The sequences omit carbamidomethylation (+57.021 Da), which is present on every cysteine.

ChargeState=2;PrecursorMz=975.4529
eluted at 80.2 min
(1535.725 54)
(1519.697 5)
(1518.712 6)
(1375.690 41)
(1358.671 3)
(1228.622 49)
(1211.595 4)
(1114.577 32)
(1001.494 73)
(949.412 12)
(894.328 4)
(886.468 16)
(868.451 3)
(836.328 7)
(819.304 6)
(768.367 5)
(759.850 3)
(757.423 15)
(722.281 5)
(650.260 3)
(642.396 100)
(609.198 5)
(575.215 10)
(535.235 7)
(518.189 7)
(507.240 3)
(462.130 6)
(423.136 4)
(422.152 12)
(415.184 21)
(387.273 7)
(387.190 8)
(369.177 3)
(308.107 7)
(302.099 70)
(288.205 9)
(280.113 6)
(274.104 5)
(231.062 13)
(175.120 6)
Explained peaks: {"y1": 175.120, "y2": 288.205, "y3": 387.273, "y6": 642.396, "y7": 757.423, "y8": 886.468, "y9": 1001.494, "y10": 1114.577, "y11": 1228.622, "y12": 1375.690, "y13": 1535.725, "y13++": 768.367, "b2": 231.062, "b3": 302.099, "b4": 415.184, "b5": 575.215, "b6": 722.281, "b7": 836.328, "b8": 949.412, "y8-H2O": 868.451, "y11-NH3": 1211.595, "y12-NH3": 1358.671, "y13-NH3++": 759.850, "b7-NH3": 819.304, "a3": 274.104, "a4": 387.190, "int. CF-CO": 280.113, "int. CF": 308.107, "int. CFN": 422.152, "int. ICFN": 535.235}
Proposed sequence: DDAICFNIDEDPGTVLR
Probability correct: 99%
Calculated mass: 1948.8837 Da
Error: +3.9 ppm
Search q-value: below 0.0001

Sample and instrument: Proteins were subjected to digestion with trypsin. The instrument was Orbitrap Fusion Lumos, and the fragmentation method was HCD.